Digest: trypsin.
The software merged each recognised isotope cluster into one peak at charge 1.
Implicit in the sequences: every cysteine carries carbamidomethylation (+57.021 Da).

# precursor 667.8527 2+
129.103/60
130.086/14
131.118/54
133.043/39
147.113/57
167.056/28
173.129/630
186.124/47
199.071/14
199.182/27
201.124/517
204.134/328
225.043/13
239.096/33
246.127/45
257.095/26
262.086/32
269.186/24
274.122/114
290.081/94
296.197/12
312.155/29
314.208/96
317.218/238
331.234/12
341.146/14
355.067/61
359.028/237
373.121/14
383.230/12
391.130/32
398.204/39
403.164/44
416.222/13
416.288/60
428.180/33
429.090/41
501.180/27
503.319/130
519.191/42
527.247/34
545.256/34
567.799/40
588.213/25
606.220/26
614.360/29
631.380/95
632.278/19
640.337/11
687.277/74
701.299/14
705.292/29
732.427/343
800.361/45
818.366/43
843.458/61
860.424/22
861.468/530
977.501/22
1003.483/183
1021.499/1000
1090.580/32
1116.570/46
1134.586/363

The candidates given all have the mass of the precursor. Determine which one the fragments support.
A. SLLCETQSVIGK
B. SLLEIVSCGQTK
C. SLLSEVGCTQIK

A

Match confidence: 0.99
Peak identities:
129.103 y1-H2O
130.086 y1-NH3
133.043 imm. C(cam)
147.113 y1
173.129 a2
186.124 y2-H2O
201.124 b2
204.134 y2
246.127 internal-LC-CO
262.086 internal-CE-CO
274.122 internal-LC
290.081 internal-CE
296.197 b3-H2O
314.208 b3
317.218 y3
373.121 internal-CET-H2O
391.130 internal-CET
403.164 internal-LCE
416.288 y4
503.319 y5
519.191 internal-CETQ
567.799 y10 2+
631.380 y6
732.427 y7
843.458 y8-H2O
861.468 y8
1003.483 y9-H2O
1021.499 y9
1116.570 y10-H2O
1134.586 y10